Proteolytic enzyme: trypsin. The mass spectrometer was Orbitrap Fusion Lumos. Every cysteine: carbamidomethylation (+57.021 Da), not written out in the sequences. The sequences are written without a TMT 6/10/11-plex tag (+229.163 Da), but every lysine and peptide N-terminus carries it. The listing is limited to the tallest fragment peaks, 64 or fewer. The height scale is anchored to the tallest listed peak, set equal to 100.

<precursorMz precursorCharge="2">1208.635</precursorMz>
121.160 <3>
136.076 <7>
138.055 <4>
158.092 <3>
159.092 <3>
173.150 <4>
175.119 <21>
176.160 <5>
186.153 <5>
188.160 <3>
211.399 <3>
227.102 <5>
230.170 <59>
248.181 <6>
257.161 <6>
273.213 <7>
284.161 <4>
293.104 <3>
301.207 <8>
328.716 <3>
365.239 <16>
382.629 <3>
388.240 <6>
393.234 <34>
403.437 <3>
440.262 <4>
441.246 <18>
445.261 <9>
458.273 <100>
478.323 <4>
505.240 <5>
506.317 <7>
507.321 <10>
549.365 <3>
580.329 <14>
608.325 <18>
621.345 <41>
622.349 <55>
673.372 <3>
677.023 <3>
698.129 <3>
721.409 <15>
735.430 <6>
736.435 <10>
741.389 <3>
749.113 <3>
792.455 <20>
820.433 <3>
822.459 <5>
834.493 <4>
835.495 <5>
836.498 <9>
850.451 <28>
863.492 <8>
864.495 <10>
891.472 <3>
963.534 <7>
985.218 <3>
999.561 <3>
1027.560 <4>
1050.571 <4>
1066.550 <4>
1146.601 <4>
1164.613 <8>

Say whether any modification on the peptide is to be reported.
No reportable modification.

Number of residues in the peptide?
20 amino acid residues.

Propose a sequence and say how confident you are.
  ASGYLELSNWPEVAPDPSVR 0.90

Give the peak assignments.
175.119 -> y1; 458.273 -> y4; 741.389 -> y7; 1066.550 -> y10; 301.207 -> b1; 388.240 -> b2; 445.261 -> b3; 608.325 -> b4; 721.409 -> b5; 850.451 -> b6; 963.534 -> b7; 1050.571 -> b8; 1164.613 -> b9; 158.092 -> y1-17; 257.161 -> y2-17; 440.262 -> y4-18; 441.246 -> y4-17; 1146.601 -> b9-18; 273.213 -> a1; 580.329 -> a4; 822.459 -> a6; 227.102 -> internal PE; 284.161 -> internal PSV; 136.076 -> imm(Y); 159.092 -> imm(W); 230.170 -> intact tag

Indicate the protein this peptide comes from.
AP-3 complex subunit beta-1 (Ap3b1, Q9Z1T1), residues 631 to 650.

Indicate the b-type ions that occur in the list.
b1, b2, b3, b4, b5, b6, b7, b8 and b9.